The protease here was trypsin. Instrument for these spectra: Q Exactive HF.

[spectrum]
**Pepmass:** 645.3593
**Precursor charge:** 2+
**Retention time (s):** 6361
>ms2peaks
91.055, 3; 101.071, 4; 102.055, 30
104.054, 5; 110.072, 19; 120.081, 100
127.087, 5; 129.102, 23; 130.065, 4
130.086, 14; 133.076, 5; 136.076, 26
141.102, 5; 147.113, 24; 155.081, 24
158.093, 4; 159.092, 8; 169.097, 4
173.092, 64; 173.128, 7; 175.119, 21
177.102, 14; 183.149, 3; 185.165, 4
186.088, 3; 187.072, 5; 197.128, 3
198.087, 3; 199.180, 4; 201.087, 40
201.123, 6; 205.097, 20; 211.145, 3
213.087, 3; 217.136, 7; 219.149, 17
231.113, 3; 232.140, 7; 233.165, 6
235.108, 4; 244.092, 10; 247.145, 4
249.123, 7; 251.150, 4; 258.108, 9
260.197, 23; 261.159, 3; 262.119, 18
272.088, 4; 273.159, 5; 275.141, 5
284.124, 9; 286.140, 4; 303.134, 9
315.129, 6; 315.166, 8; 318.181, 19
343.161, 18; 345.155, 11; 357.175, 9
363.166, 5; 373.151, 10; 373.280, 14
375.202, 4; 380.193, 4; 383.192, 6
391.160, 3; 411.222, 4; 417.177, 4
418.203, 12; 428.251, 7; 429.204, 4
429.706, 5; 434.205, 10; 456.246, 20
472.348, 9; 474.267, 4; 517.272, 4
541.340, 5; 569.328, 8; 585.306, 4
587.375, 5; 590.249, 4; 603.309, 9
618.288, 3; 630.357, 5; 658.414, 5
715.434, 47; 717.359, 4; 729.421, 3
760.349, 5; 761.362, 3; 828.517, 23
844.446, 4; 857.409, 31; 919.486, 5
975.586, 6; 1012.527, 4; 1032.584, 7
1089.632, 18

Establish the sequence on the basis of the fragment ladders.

Since the precursor at m/z 645.3593 has charge 2+, its neutral mass is 1288.704 Da.

y-ion series, C-terminus onward, starting at 19.018 (water plus a proton):
y1 147.113: +128.095 = K
y2 260.197: +113.084 = L/I
y3 373.280: +113.083 = L/I
y4 472.348: +99.068 = V
y5 587.375: +115.027 = D
y6 658.414: +71.039 = A
y7 715.434: +57.020 = G
y8 828.517: +113.083 = L/I
y9 975.586: +147.069 = F
y ion 1089.632: +114.046 = a mass that would fit N, or G + G
Delta (MH+ - last y): 200.08 = possibly A + E (order not shown)

b series, read from the N-terminus, starting from a proton (1.007):
b2 201.087: +200.080 = possibly A + E (order not shown)
b3 258.108: +57.021 = G
b4 315.129: +57.021 = G

Reading, N- to C-terminus: {200.080}GGFLGADVLLK (unresolved stretches are given as masses). Each L may be isoleucine.

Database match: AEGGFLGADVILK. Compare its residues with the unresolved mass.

200.080: AE, 200.080 by calculation
Calculated mass 1288.703 Da; observed 1288.704 Da.

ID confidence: 0.99
Peak assignments: y1 147.113; y2 260.197; y3 373.280; y4 472.348; y5 587.375; y6 658.414; y7 715.434; y8 828.517; y9 975.586; y11 1089.632; b2 201.087; b3 258.108; b4 315.129; y1-H2O 129.102; y1-NH3 130.086; a2 173.092; internal-EGG 244.092; internal-GGF 262.119; internal-ADV 286.140; internal-GFL 318.181; internal-GADV 343.161; internal-LGAD 357.175; internal-GGFL 375.202; internal-EGGF 391.160; immonium E 102.055; immonium F 120.081